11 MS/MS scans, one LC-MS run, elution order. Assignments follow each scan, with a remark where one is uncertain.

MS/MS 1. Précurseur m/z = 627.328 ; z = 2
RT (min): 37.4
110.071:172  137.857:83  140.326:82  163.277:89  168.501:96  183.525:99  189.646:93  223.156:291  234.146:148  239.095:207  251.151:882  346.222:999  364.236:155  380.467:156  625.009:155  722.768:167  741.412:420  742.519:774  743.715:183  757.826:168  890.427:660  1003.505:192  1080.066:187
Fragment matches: 234.146 y2 +SK | 890.427 y9 | 1003.505 y10 +I | 251.151 b2 +HL | 364.236 b3 +I | 346.222 b3-H2O | 223.156 a2 | 110.071 imm(H)
Leading candidate: HLIPSAQSGESK [80%]
Precursor neutral mass: 1252.641 Da

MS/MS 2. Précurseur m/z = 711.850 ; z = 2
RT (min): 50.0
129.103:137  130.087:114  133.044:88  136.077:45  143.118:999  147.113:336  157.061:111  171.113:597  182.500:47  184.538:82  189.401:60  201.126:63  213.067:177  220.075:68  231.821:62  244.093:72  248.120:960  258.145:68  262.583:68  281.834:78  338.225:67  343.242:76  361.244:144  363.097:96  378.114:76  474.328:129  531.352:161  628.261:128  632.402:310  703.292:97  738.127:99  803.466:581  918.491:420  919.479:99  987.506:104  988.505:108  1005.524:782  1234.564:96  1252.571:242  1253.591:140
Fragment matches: 147.113 y1 +K | 361.244 y3 +IT | 474.328 y4 +L | 531.352 y5 +G | 632.402 y6 +T | 803.466 y8 +GN | 918.491 y9 +D | 1005.524 y10 +S | 1252.571 y12 +SC(cam) | 171.113 b2 +AV | 258.145 b3 +S | 129.103 y1-H2O | 130.087 y1-NH3 | 987.506 y10-H2O | 988.505 y10-NH3 | 1234.564 y12-H2O | 143.118 a2 | 363.097 int. C(cam)SD | 133.044 imm(C(cam))
Leading candidate: AVSC(cam)SDGNTGLITK [99%]
Mods: carbamidomethylation on C4
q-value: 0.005
Precursor neutral mass: 1421.685 Da
Peptide ends: one end was not made by the enzyme

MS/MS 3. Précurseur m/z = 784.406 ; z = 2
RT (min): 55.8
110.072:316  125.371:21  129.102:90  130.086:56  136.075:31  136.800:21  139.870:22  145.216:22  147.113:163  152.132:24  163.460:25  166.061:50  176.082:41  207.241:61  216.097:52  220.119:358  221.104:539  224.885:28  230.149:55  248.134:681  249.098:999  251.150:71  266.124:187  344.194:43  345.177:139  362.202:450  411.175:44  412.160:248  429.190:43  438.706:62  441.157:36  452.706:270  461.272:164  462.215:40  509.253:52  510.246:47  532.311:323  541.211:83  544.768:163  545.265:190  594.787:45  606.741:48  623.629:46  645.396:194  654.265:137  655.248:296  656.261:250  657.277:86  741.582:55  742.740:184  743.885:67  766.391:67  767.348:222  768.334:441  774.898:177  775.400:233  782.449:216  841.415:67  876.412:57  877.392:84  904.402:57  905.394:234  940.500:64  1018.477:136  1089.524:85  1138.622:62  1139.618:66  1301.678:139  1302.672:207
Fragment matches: 147.113 y1 +K | 362.202 y3 +NT | 461.272 y4 +V | 532.311 y5 +A | 645.396 y6 +L | 782.449 y7 +H | 1138.622 y10 +ENL | 1301.678 y11 +Y | 266.124 b2 +QH | 429.190 b3 +Y | 129.102 y1-H2O | 130.086 y1-NH3 | 230.149 y2-H2O | 344.194 y3-H2O | 345.177 y3-NH3 | 249.098 b2-NH3 | 411.175 b3-H2O | 412.160 b3-NH3 | 541.211 b4-NH3 | 654.265 b5-H2O | 655.248 b5-NH3 | 767.348 b6-H2O | 768.334 b6-NH3 | 904.402 b7-H2O | 905.394 b7-NH3 | 452.706 b7-H2O++ | 1018.477 b8-NH3 | 509.253 b8-H2O++ | 1089.524 b9-NH3 | 544.768 b9-H2O++ | 545.265 b9-NH3++ | 594.787 b10-NH3++ | 774.898 p-H2O++ | 775.400 p-NH3++ | 216.097 int. NT | 251.150 int. LH | 110.072 imm(H) | 136.075 imm(Y) | 1139.618 y10 isotope | 1302.672 y11 isotope
Leading candidate: QHYENLHLAVNTK isolated at M+1 [99%]
Mods: none
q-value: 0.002
From protein: Glucose-methanol-choline oxidoreductase N-terminal domain-containing protein (CKM354_001161900, A0A9P3CYR5)
Precursor neutral mass: 1566.797 Da (M+1 peak)

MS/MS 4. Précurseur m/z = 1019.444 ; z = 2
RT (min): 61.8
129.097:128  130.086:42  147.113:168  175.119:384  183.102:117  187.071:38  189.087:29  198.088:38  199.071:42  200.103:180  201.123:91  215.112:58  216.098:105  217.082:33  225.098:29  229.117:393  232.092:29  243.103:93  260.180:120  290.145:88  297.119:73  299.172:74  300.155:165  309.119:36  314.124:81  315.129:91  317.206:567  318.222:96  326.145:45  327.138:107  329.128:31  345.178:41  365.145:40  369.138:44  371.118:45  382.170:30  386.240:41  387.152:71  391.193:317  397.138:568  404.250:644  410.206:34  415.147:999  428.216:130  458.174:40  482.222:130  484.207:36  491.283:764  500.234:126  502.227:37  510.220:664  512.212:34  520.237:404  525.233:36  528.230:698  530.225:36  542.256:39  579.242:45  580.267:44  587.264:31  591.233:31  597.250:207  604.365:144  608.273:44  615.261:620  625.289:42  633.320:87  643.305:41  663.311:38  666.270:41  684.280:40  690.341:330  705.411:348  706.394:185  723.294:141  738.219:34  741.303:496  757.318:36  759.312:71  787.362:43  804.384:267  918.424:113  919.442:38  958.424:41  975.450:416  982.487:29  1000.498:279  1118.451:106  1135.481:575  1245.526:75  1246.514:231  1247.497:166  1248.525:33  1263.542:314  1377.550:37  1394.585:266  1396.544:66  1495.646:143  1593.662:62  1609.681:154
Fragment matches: 175.119 y1 +R | 290.145 y2 +D | 391.193 y3 +T | 520.237 y4 +E | 633.320 y5 +L | 690.341 y6 +G | 804.384 y7 +N | 918.424 y8 +N | 975.450 y9 +G | 1135.481 y10 +C(cam) | 1263.542 y11 +Q | 1394.585 y12 +M | 1609.681 y14 +NT | 229.117 b2 +LD | 300.155 b3 +A | 428.216 b4 +Q | 542.256 b5 +N | 643.305 b6 +T | 502.227 y4-H2O | 787.362 y7-NH3 | 958.424 y9-NH3 | 1118.451 y10-NH3 | 1245.526 y11-H2O | 1246.514 y11-NH3 | 1377.550 y12-NH3 | 410.206 b4-H2O | 525.233 b5-NH3 | 625.289 b6-H2O | 757.318 b7-NH3 | 201.123 a2 | 315.129 int. DAQ
Leading candidate: LDAQNTMQC(cam)GNNGLETDR isolated at M+1 [99%]
Mods: carbamidomethylation on C9
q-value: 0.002
Precursor neutral mass: 2036.873 Da (M+1 peak)

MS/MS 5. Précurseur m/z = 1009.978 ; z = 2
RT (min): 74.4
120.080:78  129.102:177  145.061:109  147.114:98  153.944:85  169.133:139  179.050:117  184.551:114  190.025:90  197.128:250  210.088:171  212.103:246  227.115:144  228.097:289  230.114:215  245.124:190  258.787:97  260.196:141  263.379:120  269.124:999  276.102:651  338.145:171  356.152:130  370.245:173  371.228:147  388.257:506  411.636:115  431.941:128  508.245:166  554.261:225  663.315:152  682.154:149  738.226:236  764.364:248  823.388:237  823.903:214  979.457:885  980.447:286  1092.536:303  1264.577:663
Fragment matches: 147.114 y1 +K | 260.196 y2 +L | 388.257 y3 +Q | 663.315 y5 +C(cam)N(deam) | 764.364 y6 +T | 979.457 y9 +GSA | 1092.536 y10 +L | 1264.577 y12 +GD | 823.388 y16++ | 145.061 b2 +GS | 129.102 y1-H2O | 370.245 y3-H2O | 371.228 y3-NH3 | 228.097 b3-H2O | 356.152 b4-H2O | 212.103 int. TQ-H2O | 230.114 int. TQ | 269.124 int. PGN | 554.261 int. PGNLGD
Leading candidate: GSTQPGNLGDLGSATC(cam)N(deam)QLK [98%]
Mods: carbamidomethylation on C16 and deamidation on N17
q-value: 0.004
Precursor neutral mass: 2017.941 Da

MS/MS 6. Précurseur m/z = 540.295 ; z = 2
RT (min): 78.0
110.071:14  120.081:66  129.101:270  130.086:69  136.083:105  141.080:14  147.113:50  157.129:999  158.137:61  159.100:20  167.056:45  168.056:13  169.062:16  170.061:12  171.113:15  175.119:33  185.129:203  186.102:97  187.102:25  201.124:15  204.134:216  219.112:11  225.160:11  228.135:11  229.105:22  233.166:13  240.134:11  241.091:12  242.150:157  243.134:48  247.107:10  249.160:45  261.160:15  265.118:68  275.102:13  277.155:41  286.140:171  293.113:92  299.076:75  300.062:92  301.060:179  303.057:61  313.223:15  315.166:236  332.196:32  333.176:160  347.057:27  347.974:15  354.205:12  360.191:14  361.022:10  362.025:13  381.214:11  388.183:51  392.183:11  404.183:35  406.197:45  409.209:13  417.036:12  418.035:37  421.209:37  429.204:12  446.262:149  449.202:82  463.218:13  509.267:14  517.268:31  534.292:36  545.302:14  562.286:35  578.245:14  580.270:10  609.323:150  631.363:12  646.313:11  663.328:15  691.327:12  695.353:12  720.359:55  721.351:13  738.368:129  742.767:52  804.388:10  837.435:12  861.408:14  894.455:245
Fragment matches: 147.113 y1 +K | 204.134 y2 +G | 333.176 y3 +E | 446.262 y4 +L | 609.323 y5 +Y | 738.368 y6 +E | 837.435 y7 +V | 894.455 y8 +G | 185.129 b2 +AI | 242.150 b3 +G | 129.101 y1-H2O | 130.086 y1-NH3 | 315.166 y3-H2O | 720.359 y6-H2O | 286.140 int. GVE | 392.183 int. VEY | 406.197 int. EYL | 449.202 int. GVEY | 463.218 int. YLEG
Leading candidate: AIGVEYLEGK isolated at M+1 [99%]
Mods: none
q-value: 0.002
Precursor neutral mass: 1078.575 Da (M+1 peak)

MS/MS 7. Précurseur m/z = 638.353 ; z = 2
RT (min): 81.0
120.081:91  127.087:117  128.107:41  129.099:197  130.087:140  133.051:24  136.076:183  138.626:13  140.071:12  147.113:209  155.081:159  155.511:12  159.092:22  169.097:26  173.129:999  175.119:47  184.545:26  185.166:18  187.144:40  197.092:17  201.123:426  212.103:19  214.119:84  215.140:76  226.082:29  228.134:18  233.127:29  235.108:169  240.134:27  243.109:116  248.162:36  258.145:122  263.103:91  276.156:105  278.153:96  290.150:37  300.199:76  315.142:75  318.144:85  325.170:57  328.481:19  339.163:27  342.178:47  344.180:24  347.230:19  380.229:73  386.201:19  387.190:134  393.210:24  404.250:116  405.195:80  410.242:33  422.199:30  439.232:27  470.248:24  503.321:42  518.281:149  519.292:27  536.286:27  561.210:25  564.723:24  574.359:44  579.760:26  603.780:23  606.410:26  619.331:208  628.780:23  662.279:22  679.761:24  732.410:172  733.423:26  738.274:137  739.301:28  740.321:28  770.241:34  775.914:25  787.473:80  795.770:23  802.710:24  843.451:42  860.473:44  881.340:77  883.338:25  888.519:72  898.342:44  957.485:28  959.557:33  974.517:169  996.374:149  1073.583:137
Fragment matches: 147.113 y1 +K | 276.156 y2 +E | 405.195 y3 +E | 518.281 y4 +L | 619.331 y5 +T | 732.410 y6 +L | 860.473 y7 +Q | 201.123 b2 +SI | 130.087 y1-NH3 | 258.145 y2-H2O | 387.190 y3-H2O | 843.451 y7-NH3 | 957.485 y8-H2O | 173.129 a2 | 187.144 int. LT-CO | 215.140 int. LT | 344.180 int. TLE
Leading candidate: SIVDQLTLEEK isolated at M+1 [90%]
Mods: none
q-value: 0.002
Precursor neutral mass: 1274.691 Da (M+1 peak)

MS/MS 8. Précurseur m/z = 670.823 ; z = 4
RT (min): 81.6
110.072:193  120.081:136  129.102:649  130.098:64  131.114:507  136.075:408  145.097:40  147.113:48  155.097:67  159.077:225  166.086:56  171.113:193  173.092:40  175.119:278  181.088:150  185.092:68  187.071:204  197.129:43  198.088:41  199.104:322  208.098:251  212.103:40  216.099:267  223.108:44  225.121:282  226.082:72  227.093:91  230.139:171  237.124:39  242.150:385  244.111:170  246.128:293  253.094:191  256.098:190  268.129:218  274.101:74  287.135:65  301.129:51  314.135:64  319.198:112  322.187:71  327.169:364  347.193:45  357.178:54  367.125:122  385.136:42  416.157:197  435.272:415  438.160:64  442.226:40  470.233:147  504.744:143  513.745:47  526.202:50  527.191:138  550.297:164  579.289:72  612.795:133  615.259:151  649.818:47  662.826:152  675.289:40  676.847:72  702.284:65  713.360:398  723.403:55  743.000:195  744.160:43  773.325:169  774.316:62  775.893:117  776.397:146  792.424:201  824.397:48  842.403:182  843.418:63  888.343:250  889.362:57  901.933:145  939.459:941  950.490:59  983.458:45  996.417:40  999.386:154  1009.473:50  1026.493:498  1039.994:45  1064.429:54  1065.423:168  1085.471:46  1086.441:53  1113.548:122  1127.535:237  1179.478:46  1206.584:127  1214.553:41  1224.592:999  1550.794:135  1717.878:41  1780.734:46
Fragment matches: 175.119 y1 +R | 322.187 y2 +F | 435.272 y3 +L | 550.297 y4 +D | 713.360 y5 +Y | 842.403 y6 +E | 939.459 y7 +P | 470.233 y7++ | 1026.493 y8 +S | 513.745 y8++ | 1127.535 y9 +T | 1224.592 y10 +P | 612.795 y10++ | 676.847 y11++ +K | 1550.794 y13 +PT | 775.893 y13++ | 901.933 y15++ +HD | 983.458 y16++ +Y | 242.150 b2 +LQ | 357.178 b3 +D | 824.397 y6-H2O | 1009.473 y8-NH3 | 504.744 y8-H2O++ | 1206.584 y10-H2O | 225.121 b2-NH3 | 159.077 int. AS | 185.092 int. SP | 187.071 int. DA | 253.094 int. HD | 274.101 int. DAS | 287.135 int. SAQ | 301.129 int. YH | 314.135 int. DPT | 416.157 int. YHD | 442.226 int. DPTK | 110.072 imm(H) | 120.081 imm(F) | 136.075 imm(Y) | 776.397 y13++ isotope
Leading candidate: LQDASAQYHDPTKPTSPEYDLFR isolated at M+1 [99%]
Mods: none
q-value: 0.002
Precursor neutral mass: 2679.263 Da (M+1 peak)

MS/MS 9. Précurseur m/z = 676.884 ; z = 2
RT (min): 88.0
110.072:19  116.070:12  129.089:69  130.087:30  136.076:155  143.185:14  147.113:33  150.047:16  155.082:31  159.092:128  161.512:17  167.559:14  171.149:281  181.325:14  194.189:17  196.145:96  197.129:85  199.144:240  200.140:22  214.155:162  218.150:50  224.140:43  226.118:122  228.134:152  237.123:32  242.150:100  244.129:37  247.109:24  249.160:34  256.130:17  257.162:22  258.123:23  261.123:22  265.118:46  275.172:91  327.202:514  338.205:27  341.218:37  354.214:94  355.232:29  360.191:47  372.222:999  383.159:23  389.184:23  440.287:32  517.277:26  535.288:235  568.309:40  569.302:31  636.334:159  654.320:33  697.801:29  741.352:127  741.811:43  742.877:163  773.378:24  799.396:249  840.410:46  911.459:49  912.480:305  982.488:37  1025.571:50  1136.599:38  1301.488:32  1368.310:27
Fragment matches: 147.113 y1 +K | 218.150 y2 +A | 275.172 y3 +G | 372.222 y4 +P | 535.288 y5 +Y | 636.334 y6 +T | 799.396 y7 +Y | 912.480 y8 +L | 1025.571 y9 +I | 199.144 b2 +VV | 327.202 b3 +Q | 440.287 b4 +I | 130.087 y1-NH3 | 200.140 y2-H2O | 257.162 y3-H2O | 354.214 y4-H2O | 1136.599 y10-NH3 | 568.309 y10-H2O++ | 171.149 a2 | 155.082 int. PG | 214.155 int. QI-CO | 226.118 int. PGA | 228.134 int. VQ | 237.123 int. YT-CO | 242.150 int. QI | 247.109 int. YT-H2O | 261.123 int. YP | 265.118 int. YT | 341.218 int. VQI | 355.232 int. QIL | 389.184 int. YPGA | 136.076 imm(Y)
Leading candidate: VVQILYTYPGAK isolated at M+1 [99%]
Mods: none
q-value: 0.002
Precursor neutral mass: 1351.753 Da (M+1 peak)

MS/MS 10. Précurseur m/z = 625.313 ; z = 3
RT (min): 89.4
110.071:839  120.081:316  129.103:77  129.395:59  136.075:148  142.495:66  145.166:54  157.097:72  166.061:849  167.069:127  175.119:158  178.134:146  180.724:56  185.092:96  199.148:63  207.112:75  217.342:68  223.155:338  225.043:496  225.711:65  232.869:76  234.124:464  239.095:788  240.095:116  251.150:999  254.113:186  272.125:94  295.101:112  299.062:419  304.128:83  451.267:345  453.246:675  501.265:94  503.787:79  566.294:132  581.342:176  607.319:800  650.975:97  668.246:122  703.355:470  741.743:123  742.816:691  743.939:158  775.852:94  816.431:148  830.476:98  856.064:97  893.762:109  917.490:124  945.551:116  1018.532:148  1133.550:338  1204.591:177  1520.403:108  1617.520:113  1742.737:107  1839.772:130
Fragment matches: 175.119 y1 +R | 451.267 y3 +YL | 566.294 y4 +D | 703.355 y5 +H | 816.431 y6 +L | 917.490 y7 +T | 1018.532 y8 +T | 1133.550 y9 +D | 1204.591 y10 +A | 251.150 b2 +IH | 223.155 a2 | 254.113 int. PSS-H2O | 272.125 int. PSS | 453.246 int. TTLH | 110.071 imm(H) | 120.081 imm(F) | 136.075 imm(Y)
Leading candidate: IHPSSFADTTLHDYLR isolated at M+1 [99%]
Mods: none
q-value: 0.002
Precursor neutral mass: 1872.917 Da (M+1 peak)

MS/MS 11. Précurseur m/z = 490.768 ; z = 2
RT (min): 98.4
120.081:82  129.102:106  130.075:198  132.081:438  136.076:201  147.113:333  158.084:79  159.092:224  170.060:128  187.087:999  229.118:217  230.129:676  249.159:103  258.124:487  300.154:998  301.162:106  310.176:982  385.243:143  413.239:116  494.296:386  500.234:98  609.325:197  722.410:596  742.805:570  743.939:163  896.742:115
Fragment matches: 147.113 y1 +K | 310.176 y2 +Y | 494.296 y4 +AI | 609.325 y5 +D | 722.410 y6 +L | 258.124 b2 +AW | 129.102 y1-H2O | 230.129 a2 | 229.118 int. LD | 300.154 int. LDA | 413.239 int. LDAI | 136.076 imm(Y) | 159.092 imm(W)
Leading candidate: AWLDAIYK isolated at M+1 [99%]
Mods: none
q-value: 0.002
Precursor neutral mass: 979.521 Da (M+1 peak)

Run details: Species: Cercospora armoraciae. This study characterises the proteins in droplet exudate produced by the horseradish leaf spot pathogen Cercospora armoraciae grown on potato dextrose agar, to explore the exudate's possible role in virulence. A single pooled exudate sample was analysed by shotgun proteomics, with no comparison groups. Exudate collected after 20 days on PDA; cold acetone precipitation, urea/SDS solubilisation, DTT/iodoacetamide, filter-aided trypsin digestion; nano-LC C18 120 min gradient on Q Exactive, data-dependent HCD MS/MS, label-free. Sample details: material: hyphal exudate droplets; medium: potato dextrose agar; time: 20 days growth. The digestion used trypsin. Which instrument? Orbitrap Fusion Lumos.